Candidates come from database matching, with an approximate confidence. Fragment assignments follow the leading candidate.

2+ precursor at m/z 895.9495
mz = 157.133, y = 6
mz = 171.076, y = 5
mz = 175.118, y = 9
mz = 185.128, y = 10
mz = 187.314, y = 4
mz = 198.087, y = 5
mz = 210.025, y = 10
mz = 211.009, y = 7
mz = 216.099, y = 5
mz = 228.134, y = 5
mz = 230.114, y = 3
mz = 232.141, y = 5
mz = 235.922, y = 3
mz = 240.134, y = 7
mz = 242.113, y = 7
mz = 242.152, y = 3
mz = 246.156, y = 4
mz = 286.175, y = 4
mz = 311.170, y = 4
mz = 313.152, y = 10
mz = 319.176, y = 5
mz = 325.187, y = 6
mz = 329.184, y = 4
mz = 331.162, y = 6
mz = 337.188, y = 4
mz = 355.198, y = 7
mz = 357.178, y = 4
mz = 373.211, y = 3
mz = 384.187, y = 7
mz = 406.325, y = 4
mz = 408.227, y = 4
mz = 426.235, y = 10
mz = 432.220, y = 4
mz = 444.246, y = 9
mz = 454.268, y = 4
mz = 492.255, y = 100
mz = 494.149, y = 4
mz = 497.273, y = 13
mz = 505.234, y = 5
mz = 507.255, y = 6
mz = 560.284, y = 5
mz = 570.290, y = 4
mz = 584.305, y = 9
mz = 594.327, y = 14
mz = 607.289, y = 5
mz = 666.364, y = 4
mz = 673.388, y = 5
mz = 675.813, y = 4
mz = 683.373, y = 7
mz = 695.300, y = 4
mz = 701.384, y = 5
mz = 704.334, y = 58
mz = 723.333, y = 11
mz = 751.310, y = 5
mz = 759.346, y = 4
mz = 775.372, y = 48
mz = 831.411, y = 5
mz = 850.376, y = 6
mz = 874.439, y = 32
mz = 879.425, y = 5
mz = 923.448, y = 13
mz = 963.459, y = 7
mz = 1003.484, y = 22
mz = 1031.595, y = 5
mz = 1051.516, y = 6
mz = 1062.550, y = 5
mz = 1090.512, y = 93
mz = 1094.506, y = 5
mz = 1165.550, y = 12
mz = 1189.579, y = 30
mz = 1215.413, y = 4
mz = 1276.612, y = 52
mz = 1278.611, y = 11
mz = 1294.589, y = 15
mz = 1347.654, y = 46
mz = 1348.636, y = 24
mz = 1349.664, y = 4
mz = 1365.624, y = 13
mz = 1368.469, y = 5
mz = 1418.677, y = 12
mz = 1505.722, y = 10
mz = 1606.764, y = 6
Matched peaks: 492.255 is y4, 1090.512 is y10, 704.334 is y6, 1276.612 is y12, 775.372 is y7, 1347.654 is y13, 874.439 is y8, 1189.579 is y11, 1003.484 is y9, 497.273 is b6-H2O, 426.235 is b5-H2O, 185.128 is b2, 175.118 is y1, 444.246 is b5, 584.305 is b7-H2O, 683.373 is b8-H2O, 157.133 is a2, 1606.764 is y16, 331.162 is AAST internal, 325.187 is b4-H2O, 673.388 is a8, 607.289 is y5, 232.141 is y2, 701.384 is b8, 230.114 is AAS internal
Candidate sequences:
* LAASTASVSEVAPDPYGR 0.65
* LAASATSVSEVAPDPYGR 0.10
Precursor neutral mass: 1789.884 Da

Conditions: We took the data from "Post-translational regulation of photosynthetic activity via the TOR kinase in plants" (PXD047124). The analysed material came from Nicotiana benthamiana. Conditions of this sample: material: leaf; treatment: biotin labelling; time: 2 h; extract: streptavidin enrichment of biotinylated proteins. Proteolytic enzyme: trypsin. Data were collected with HCD fragmentation on Q Exactive.